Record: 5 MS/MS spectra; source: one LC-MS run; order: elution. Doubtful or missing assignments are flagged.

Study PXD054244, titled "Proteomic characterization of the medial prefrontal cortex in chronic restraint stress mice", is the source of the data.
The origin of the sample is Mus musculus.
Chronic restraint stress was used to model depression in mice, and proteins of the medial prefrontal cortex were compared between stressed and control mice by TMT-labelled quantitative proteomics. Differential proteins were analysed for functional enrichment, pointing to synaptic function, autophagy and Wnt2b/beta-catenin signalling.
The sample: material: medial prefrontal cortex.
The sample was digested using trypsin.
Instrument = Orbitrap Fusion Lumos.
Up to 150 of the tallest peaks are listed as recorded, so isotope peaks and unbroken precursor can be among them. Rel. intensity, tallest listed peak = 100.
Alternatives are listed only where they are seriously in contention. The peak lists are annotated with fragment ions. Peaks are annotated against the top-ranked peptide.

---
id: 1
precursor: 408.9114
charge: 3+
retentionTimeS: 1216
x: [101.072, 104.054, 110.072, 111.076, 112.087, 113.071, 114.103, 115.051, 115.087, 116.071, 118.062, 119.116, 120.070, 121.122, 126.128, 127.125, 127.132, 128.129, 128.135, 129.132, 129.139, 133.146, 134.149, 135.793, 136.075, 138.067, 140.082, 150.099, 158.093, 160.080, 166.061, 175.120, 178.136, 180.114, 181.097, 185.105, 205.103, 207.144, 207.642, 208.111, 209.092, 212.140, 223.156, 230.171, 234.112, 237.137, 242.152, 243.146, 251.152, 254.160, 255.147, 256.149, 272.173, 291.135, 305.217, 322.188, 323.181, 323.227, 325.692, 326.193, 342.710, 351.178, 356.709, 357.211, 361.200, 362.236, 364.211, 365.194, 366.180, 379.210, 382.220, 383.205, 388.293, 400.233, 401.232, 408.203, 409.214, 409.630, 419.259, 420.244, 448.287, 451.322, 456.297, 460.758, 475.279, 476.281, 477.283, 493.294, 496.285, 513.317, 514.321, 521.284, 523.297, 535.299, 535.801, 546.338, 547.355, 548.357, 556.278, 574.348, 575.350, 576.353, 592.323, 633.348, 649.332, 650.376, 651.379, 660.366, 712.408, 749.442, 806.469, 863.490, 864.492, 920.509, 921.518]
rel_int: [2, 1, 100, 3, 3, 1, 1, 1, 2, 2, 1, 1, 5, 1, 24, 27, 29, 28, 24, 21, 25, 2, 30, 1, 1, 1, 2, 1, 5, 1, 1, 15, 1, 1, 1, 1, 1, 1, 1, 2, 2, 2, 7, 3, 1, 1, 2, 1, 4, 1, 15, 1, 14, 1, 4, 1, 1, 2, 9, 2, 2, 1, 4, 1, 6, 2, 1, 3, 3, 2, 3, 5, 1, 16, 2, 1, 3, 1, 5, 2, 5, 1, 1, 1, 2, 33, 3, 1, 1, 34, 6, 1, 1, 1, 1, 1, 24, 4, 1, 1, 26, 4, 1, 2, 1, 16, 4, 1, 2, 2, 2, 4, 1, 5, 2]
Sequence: unknown
Neutral mass: 1223.712 Da

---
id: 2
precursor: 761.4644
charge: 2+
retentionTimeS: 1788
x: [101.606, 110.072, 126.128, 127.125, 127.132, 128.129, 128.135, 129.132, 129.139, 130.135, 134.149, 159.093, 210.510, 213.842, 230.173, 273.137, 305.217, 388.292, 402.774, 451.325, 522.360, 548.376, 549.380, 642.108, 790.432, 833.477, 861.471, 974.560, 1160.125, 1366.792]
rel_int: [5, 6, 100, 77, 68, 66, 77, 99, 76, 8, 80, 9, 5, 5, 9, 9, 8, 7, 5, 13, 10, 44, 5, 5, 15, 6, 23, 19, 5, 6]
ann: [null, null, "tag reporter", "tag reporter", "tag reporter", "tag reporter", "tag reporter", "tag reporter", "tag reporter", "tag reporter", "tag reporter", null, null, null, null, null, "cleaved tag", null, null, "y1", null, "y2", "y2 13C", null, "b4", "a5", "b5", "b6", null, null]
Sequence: [Acetyl]-ADK[TMTpro]EALPK[TMTpro] 0.70
Neutral mass: 1520.914 Da

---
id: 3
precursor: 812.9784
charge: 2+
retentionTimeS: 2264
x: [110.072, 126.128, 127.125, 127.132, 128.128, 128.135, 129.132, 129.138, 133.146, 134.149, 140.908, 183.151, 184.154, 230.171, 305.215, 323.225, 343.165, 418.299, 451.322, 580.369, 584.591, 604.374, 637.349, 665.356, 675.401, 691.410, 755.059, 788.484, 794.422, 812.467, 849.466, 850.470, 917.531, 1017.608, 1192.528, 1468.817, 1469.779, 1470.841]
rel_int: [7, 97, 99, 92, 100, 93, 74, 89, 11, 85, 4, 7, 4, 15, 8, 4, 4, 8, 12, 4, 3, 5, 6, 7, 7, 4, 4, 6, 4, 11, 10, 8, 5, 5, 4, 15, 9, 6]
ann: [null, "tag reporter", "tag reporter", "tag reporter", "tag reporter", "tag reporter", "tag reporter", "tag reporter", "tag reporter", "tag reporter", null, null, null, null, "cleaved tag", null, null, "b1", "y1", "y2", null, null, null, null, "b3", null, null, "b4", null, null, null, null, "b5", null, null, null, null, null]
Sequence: [TMTpro]-LQELEQEK[TMTpro] 0.95
Error: +5.8 ppm
Neutral mass: 1623.942 Da

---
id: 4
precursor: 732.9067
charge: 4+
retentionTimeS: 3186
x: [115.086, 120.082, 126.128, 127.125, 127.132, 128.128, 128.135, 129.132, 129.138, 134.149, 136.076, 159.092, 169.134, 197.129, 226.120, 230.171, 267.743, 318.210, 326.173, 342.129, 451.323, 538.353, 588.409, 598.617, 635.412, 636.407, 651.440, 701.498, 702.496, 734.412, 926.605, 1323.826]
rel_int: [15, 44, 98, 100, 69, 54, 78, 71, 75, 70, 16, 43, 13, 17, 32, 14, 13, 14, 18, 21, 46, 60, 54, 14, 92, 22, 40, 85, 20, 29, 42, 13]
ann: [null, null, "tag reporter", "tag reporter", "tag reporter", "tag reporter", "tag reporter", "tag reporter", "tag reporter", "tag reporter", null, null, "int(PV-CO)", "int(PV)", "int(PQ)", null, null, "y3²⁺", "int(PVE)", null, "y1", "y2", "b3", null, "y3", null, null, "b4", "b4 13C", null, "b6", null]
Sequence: [TMTpro]-LLGLPQPVEMEAPDEAEGLPSK[TMTpro] 0.90
Error: +5.7 ppm
Neutral mass: 2927.598 Da

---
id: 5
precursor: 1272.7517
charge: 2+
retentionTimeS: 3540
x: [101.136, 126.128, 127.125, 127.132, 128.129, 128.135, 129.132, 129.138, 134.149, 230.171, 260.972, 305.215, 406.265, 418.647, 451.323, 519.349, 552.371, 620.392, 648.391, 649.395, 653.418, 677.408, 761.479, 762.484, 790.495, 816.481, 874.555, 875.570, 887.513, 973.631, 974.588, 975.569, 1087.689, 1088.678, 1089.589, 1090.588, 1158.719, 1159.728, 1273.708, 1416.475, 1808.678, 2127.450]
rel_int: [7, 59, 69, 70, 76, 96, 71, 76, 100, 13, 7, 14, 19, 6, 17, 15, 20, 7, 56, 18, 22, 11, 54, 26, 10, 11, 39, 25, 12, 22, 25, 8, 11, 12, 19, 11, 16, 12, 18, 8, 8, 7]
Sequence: none found
Neutral mass: 2543.489 Da